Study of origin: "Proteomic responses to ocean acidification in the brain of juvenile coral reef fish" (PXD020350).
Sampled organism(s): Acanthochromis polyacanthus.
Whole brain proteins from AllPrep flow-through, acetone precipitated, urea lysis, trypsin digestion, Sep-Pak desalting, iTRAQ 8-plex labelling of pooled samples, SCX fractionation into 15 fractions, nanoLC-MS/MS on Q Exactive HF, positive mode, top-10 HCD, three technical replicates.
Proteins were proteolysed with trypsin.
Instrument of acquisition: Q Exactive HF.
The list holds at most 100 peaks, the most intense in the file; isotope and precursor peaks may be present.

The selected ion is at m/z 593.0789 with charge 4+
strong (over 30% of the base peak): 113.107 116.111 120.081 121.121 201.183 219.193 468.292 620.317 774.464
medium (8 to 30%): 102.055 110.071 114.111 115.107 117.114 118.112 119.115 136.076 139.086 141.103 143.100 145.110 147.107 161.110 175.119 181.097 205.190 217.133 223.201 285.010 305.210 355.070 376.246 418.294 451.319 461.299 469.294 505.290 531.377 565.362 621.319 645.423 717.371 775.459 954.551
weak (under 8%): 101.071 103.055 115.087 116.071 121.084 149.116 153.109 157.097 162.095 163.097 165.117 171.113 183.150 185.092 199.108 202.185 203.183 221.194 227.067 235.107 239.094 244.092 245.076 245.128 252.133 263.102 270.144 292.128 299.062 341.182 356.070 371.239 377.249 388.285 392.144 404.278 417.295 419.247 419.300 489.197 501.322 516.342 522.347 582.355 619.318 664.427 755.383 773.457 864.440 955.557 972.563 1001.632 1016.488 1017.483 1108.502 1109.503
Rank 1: [iTRAQ8plex]-AEDPFEDFITK[iTRAQ8plex]PPVR - 0.99
PTMs: an iTRAQ 8-plex tag on the N-terminus and an iTRAQ 8-plex tag on K11
Chemical formula: C95[13C]14H169N25[15N]2O31
Calculated mass: 2368.2888 Da
Matched intensity: 45%
Bond coverage: 10 of 14
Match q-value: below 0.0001
Order not fixed by the main ion series: E6-D7, F8-I9, T10-K11, P13-V14
Matched peaks: imm(E) (102.055), tag reporter (113.107), tag reporter (114.111), tag reporter (115.107), tag reporter (116.111), tag reporter (117.114), tag reporter (118.112), tag reporter (119.115), tag reporter (121.121), y1 (175.119), whole tag (305.210), y3 (371.239), b1 (376.246), b1 iso1 (377.249), FED internal (392.144), y4 (468.292), y4 iso1 (469.294), EDPF internal (489.197), y6++ (501.322), b2 (505.290), b3 (620.317), b3 iso1 (621.319), b4 (717.371), b5 (864.440), y6 (1001.632), b7 (1108.502), b7 iso1 (1109.503)